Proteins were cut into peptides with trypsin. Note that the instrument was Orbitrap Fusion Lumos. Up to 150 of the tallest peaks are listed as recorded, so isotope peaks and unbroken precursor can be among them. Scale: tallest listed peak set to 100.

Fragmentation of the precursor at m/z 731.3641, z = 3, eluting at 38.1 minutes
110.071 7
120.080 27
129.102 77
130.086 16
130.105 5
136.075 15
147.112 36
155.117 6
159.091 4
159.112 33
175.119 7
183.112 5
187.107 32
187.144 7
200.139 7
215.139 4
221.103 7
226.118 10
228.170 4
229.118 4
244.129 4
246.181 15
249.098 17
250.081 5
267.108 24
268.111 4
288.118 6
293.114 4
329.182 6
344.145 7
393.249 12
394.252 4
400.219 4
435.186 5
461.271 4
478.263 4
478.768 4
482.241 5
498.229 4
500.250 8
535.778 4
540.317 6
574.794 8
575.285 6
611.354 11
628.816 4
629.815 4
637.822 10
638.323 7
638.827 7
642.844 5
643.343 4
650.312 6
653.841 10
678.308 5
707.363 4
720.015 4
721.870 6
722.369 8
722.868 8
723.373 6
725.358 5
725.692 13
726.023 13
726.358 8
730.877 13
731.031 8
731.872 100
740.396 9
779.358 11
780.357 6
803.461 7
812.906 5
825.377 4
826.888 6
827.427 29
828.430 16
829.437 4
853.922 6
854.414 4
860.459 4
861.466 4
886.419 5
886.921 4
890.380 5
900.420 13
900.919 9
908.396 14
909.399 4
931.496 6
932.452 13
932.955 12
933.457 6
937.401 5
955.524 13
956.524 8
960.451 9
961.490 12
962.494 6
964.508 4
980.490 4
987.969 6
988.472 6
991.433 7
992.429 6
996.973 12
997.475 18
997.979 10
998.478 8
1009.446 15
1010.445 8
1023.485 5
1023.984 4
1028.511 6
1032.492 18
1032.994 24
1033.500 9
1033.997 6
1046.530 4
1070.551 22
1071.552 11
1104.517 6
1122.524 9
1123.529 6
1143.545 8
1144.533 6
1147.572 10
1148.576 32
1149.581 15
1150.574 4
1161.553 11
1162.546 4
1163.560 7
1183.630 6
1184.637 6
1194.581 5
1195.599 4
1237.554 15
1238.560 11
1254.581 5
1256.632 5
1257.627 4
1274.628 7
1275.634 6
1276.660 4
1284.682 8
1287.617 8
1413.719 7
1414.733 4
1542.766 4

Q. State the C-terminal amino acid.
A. K = lysine.

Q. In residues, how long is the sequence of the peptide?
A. It contains 19 residues.

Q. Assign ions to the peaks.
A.
- 147.112: y1 +K
- 246.181: y2 +V
- 393.249: y3 +F
- 540.317: y4 +F
- 611.354: y5 +A
- 740.396: y6 +E
- 827.427: y7 +S
- 955.524: y8 +K
- 478.263: y8++
- 1070.551: y9 +N(+0.98)
- 535.778: y9++
- 1183.630: y10 +L
- 1284.682: y11 +T
- 642.844: y11++
- 1413.719: y12 +E
- 707.363: y12++
- 1542.766: y13 +E
- 932.452: y16++ +GTY
- 996.973: y17++ +E
- 1032.492: y18++ +A
- 200.139: b2 +KA
- 329.182: b3 +E
- 244.129: b5++ +GT
- 650.312: b6 +Y
- 779.358: b7 +E
- 908.396: b8 +E
- 1009.446: b9 +T
- 1122.524: b10 +L
- 1237.554: b11 +N(+0.98)
- 826.888: b15++
- 900.420: b16++ +F
- 1023.485: b18++ +FV
- 129.102: y1-H2O
- 130.086: y1-NH3
- 228.170: y2-H2O
- 987.969: y17-H2O++
- 183.112: b2-NH3
- 890.380: b8-H2O
- 991.433: b9-H2O
- 1104.517: b10-H2O
- 725.358: prec-H2O+++
- 725.692: prec-NH3+++
- 187.144: int(TL-CO)
- 215.139: int(TL)
- 229.118: int(LN(+0.98))
- 288.118: int(EGT)
- 293.114: int(YE)
- 435.186: int(SEAF)
- 120.080: imm. F
- 136.075: imm. Y
- 130.105: y1-H2O isotope
- 394.252: y3 isotope
- 478.768: y8++ isotope
- 643.343: y11++ isotope
- 726.023: prec-NH3+++ isotope
- 726.358: prec-NH3+++ 2nd isotope
- 780.357: b7 isotope
- 828.430: y7 isotope
- 829.437: y7 2nd isotope
- 900.919: b16++ isotope
- 909.399: b8 isotope
- 932.955: y16++ isotope
- 933.457: y16++ 2nd isotope
- 956.524: y8 isotope
- 988.472: y17-H2O++ isotope
- 992.429: b9-H2O isotope
- 997.475: y17++ isotope
- 997.979: y17++ 2nd isotope
- 998.478: y17++ 3rd isotope
- 1010.445: b9 isotope
- 1023.984: b18++ isotope
- 1032.994: y18++ isotope
- 1033.500: y18++ 2nd isotope
- 1033.997: y18++ 3rd isotope
- 1071.552: y9 isotope
- 1123.529: b10 isotope
- 1184.637: y10 isotope
- 1238.560: b11 isotope
- 1414.733: y12 isotope

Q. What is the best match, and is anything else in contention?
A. KAEGTYEETLN(+0.98)KSEAFFVK (prob. 99%)